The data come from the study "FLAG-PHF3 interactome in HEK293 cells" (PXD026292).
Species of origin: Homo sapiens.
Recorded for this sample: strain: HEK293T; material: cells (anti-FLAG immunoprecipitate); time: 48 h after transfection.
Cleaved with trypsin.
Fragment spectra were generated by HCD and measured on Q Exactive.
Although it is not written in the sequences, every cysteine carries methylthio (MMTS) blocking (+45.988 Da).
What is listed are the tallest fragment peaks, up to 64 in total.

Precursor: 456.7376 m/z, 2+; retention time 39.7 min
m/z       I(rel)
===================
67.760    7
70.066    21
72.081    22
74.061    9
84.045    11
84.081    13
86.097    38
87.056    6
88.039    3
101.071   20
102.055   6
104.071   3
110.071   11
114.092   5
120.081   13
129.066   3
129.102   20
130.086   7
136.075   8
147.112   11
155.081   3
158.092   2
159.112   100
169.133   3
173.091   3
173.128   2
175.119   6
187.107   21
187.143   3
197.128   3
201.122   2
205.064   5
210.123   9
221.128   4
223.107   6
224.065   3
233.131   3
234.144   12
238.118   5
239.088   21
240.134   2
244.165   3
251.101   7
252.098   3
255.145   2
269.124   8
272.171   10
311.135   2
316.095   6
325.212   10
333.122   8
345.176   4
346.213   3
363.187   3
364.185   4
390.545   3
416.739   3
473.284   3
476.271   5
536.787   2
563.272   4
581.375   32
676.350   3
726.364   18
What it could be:
  SVSYLESK (98%)
Mods: none
Calculated mass: 911.4600 Da
Explained intensity: 53%
Backbone bonds with an ion: 5 of 7
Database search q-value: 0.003
From protein: PHD finger protein 3 (PHF3, Q92576)
Species: Homo sapiens
Observed mass: 911.461 Da
Peptide ends: one end was not made by the enzyme
Annotated peaks: imm. V at 72.08, imm. E-H2O at 84.05, imm. K-NH3 at 84.08, imm. L/I at 86.10, imm. E at 102.06, y1-H2O+ at 129.10, y1-NH3+ at 130.09, imm. Y at 136.08, y1+ at 147.11, a2+ at 159.11, b2+ at 187.11, internal-SY-CO at 223.11, y2+ at 234.14, internal-SY at 251.10, y3-H2O+ at 345.18, y3+ at 363.19, internal-SYL at 364.19, y4+ at 476.27, y6+ at 726.36